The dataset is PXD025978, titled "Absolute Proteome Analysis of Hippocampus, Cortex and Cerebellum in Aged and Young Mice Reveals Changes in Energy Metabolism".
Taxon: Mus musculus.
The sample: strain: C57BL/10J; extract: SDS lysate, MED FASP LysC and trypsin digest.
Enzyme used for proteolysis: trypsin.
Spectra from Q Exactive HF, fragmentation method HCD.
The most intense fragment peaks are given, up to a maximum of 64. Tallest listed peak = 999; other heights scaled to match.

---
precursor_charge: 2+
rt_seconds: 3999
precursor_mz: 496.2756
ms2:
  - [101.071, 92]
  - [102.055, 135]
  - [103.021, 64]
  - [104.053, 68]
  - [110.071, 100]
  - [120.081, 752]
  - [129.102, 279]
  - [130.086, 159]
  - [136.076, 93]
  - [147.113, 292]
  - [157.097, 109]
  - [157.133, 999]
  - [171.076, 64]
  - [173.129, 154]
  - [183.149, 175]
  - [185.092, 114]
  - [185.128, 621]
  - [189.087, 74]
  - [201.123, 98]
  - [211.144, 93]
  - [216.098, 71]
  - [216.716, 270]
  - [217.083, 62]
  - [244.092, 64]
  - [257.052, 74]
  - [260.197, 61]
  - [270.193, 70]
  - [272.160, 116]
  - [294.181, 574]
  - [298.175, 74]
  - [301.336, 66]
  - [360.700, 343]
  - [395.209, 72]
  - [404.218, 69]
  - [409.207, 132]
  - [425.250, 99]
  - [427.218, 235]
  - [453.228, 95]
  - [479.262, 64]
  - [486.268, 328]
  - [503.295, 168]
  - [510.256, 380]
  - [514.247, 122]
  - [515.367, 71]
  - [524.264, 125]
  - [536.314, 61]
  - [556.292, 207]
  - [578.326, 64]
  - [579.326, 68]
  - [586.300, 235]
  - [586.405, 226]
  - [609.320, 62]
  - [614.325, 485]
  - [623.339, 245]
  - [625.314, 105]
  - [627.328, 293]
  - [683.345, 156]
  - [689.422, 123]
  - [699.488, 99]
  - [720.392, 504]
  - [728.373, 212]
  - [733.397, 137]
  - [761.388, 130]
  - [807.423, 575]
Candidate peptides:
- ALSPITDFK | 99%
Mods: none; Theoretical neutral mass: 990.5386 Da; Share of listed intensity explained: 59%; Protein: A-type potassium channel modulatory protein DPP6 (Dpp6, Q9Z218); Protein positions: 677-685; Peptide ends: one end was not made by the enzyme; Order not shown by the fragments: A1-L2
Assignments:
ion	m/z
Imm-F	120.081
y(1)-H2O	129.102
y(1)-NH3	130.086
y(1)	147.113
int(SP-CO)	157.097
a(2)	157.133
int(LS-CO)	173.129
int(PI-CO)	183.149
int(SP)	185.092
b(2)	185.128
int(TD-CO)	189.087
int(LS)	201.123
int(PI)	211.144
int(TD)	217.083
b(3)	272.160
y(2)	294.181
int(LSP)	298.175
y(6)++	360.700
y(7)-H2O++	395.209
y(7)++	404.218
y(3)	409.207
int(PITD)	427.218
y(4)	510.256
y(5)	623.339
y(6)	720.392
y(7)	807.423